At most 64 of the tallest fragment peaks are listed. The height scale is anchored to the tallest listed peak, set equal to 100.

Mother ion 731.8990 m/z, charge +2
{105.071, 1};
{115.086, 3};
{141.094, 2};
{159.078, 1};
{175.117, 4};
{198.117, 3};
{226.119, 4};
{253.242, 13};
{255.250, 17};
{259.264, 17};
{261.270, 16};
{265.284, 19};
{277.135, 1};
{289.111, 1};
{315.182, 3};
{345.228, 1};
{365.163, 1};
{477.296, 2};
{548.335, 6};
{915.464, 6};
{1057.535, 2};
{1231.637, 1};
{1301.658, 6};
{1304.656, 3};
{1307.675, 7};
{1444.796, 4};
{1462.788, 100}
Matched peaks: 175.12 [y1], 915.46 [y9], 1057.54 [y11], 477.30 [b2], 548.34 [b3], 1462.79 [p]
Sequence: [TMTpro]-TAAPQAASSQAR (confidence 0.90)
PTMs: a TMTpro tag on the N-terminus; Bond coverage: 4 of 11; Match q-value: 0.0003; Measured neutral mass: 1461.783 Da

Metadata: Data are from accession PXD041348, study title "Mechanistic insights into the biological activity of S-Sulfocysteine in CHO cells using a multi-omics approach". The sample derives from Cricetulus griseus. Sample conditions: run type: fraction series; strain: CHO-K1 GS; material: cells; extract: tryptic peptides, high pH reversed-phase fraction; fraction: fraction 2. Protein digestion was performed with trypsin. Measurements were performed with timsTOF Pro as the instrument.